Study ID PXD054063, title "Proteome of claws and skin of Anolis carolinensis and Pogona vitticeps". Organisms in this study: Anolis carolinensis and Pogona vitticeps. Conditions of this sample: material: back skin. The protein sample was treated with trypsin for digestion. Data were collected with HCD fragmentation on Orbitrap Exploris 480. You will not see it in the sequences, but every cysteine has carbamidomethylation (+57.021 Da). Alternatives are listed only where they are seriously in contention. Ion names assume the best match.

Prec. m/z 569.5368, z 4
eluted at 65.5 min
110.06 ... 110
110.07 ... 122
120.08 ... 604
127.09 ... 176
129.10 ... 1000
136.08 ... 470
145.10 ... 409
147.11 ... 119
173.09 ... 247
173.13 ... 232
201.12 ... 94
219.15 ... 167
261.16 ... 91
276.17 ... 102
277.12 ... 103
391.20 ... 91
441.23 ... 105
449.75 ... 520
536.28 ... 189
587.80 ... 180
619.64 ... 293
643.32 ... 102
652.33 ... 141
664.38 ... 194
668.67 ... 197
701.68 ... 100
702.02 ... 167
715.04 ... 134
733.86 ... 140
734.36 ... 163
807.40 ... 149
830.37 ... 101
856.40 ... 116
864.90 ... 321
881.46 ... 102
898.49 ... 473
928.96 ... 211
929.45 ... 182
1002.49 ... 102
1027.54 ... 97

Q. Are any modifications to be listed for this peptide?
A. Negative.

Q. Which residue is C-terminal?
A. The residue is lysine (K).

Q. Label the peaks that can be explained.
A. 147.11 is y(1) +K; 261.16 is y(2) +N; 536.28 is y(4) +FQ; 664.38 is y(5) +K; 898.49 is y(7) +PH; 449.75 is y(7) 2+; 1027.54 is y(8) +E; 587.80 is y(9) 2+ +F; 652.33 is y(10) 2+ +E; 733.86 is y(11) 2+ +Y; 807.40 is y(12) 2+ +F; 864.90 is y(13) 2+ +D; 928.96 is y(14) 2+ +K; 619.64 is y(14) 3+; 1002.49 is y(15) 2+ +F; 668.67 is y(15) 3+; 701.68 is y(16) 3+ +V; 173.09 is b(2) +AT; 129.10 is y(1)-H2O; 881.46 is y(7)-NH3; 441.23 is y(7)-NH3 2+; 643.32 is y(10)-H2O 2+; 856.40 is y(13)-NH3 2+; 145.10 is a(2); 173.13 is int TV-CO; 201.12 is int TV; 276.17 is int FK; 277.12 is int EF; 391.20 is int FKD; 110.07 is Imm-H; 120.08 is Imm-F; 136.08 is Imm-Y; 702.02 is y(16) 3+ isotope; 734.36 is y(11) 2+ isotope

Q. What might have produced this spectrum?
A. {"ATVFKDFYEFEPHKFQNK": "99%"}